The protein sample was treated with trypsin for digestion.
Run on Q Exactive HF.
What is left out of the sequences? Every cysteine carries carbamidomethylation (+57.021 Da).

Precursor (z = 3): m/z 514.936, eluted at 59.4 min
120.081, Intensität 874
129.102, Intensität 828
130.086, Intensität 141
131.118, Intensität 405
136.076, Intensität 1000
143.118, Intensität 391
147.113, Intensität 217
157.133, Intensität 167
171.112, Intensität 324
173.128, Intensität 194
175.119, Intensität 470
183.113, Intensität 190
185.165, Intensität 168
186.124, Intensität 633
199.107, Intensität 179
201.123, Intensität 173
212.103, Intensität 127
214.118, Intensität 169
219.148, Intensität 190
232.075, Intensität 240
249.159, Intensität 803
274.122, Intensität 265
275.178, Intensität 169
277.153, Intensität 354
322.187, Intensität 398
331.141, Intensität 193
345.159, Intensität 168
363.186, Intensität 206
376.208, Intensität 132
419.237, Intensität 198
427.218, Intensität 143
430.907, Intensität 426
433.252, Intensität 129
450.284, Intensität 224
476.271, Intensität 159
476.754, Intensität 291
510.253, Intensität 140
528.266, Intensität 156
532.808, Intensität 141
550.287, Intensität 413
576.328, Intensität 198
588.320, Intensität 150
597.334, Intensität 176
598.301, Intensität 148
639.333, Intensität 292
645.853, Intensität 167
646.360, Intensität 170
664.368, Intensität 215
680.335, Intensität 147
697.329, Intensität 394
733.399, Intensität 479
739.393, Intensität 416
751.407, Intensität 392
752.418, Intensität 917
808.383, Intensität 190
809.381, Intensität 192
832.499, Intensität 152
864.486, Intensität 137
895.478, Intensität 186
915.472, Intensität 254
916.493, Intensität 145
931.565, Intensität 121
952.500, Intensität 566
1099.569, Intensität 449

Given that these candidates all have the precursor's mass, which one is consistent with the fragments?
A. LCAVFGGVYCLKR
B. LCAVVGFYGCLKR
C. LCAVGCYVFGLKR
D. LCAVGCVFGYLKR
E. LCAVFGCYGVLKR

Choice A (LCAVFGGVYCLKR). Count of matched b and y ions: 10 for A, 6 for B, 5 for C, 5 for D and 8 for E.

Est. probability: 0.99
Fragment assignments: 136.076 is imm Y, 120.081 is imm F, 952.500 is y8, 175.119 is y1, 1099.569 is y9, 739.393 is y5, 550.287 is y9²⁺, 476.754 is y8²⁺, 274.122 is b2, 576.328 is y4, 331.141 is internal CAV, 895.478 is y7, 214.118 is internal GGV, 345.159 is b3